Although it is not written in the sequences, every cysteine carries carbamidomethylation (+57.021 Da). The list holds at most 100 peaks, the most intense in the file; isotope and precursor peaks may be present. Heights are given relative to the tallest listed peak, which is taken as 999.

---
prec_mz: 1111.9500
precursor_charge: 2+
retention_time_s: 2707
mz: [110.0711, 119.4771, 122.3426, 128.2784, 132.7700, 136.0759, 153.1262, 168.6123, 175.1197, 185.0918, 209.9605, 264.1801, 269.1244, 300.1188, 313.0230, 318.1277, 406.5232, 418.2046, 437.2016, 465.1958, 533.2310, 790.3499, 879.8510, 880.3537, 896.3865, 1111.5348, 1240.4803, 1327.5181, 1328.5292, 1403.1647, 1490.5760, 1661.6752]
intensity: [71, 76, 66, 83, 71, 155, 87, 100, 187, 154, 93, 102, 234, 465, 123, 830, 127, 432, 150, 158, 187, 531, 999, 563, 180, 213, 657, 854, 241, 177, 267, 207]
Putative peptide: TTDFPGNYSGYDDAWDQDR
Probability correct: 0.99
Modifications: none | Elemental formula: C96H127N25O37 | Theoretical neutral mass: 2221.8825 Da | Matched intensity: 84% | Bond coverage: 10 of 18 | From protein: DNA-directed RNA polymerases I and III subunit RPAC1 (POLR1C, O15160) | Taxon: Homo sapiens | Neutral mass: 2221.885 Da | Order not fixed by the main ion series: T1-D3, G6-N7, G10-D13, A14-W15, Q17-D18
Fragment annotation:
imm(Y)	136.0759
y1	175.1197
b2-H2O	185.0918
PGN internal	269.1244
b3-H2O	300.1188
b3	318.1277
y3	418.2046
a4	437.2016
b4	465.1958
y4	533.2310
y6	790.3499
y15^2	879.8510
y15^2 13C	880.3537
b8	896.3865
y10	1240.4803
y11	1327.5181
y11 13C	1328.5292
y12	1490.5760
y14	1661.6752

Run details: Source organism: Homo sapiens. Fragmentation: HCD.